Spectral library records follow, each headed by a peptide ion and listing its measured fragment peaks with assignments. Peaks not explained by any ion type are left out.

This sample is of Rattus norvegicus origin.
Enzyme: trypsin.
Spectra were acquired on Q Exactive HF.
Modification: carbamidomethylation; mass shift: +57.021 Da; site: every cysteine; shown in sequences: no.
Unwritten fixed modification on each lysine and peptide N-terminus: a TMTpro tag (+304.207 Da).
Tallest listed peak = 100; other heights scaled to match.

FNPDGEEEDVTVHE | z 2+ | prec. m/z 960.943
110.07	74	H immonium
237.13	10	internal VH
259.09	4	internal EE
267.11	11	y2-H2O
285.12	100	y2
305.21	6	cleaved tag
338.18	5	internal TVH
356.11	4	internal EED-H2O
374.12	4	internal EED
384.19	13	y3
399.15	4	internal PDGE
424.29	8	a1
452.28	23	b1
485.24	12	y4
528.19	4	internal PDGEE
538.33	5	a2
566.33	60	b2
584.30	7	y5
657.24	4	internal PDGEEE
663.38	3	b3
699.33	4	y6
778.41	44	b4
835.43	13	b5
936.47	3	a6
964.47	42	b6
1093.51	24	b7
1143.48	11	y10
1222.56	15	b8
1319.57	3	b9-H2O
1337.58	56	b9
1355.56	11	y12
1408.66	3	a10
1436.65	18	b10
1469.60	3	y13
1519.69	25	b11-H2O
1537.70	28	b11
1618.75	10	b12-H2O
1636.77	9	b12
1773.82	4	b13
1920.88	28	precursor
Probability correct: 99%

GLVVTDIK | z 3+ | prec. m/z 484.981
173.13	2	internal VT-CO
183.11	5	internal VT-H2O
189.09	3	internal TD-CO
199.07	1	internal TD-H2O
201.12	9	internal VT
217.08	7	internal TD
298.14	3	internal VTD-H2O
305.21	5	cleaved tag
316.15	1	internal VTD
362.24	9	b1
447.32	8	a2
451.32	73	y1
475.32	57	b2
546.39	11	a3
564.40	28	y2
574.39	100	b3
645.46	3	a4
661.42	2	y3-H2O
673.46	24	b4
679.43	18	y3
756.49	4	b5-H2O
762.47	3	y4-H2O
774.50	3	b5
780.48	14	y4
871.52	2	b6-H2O
879.55	1	y5
889.53	19	b6
Probability correct: 99%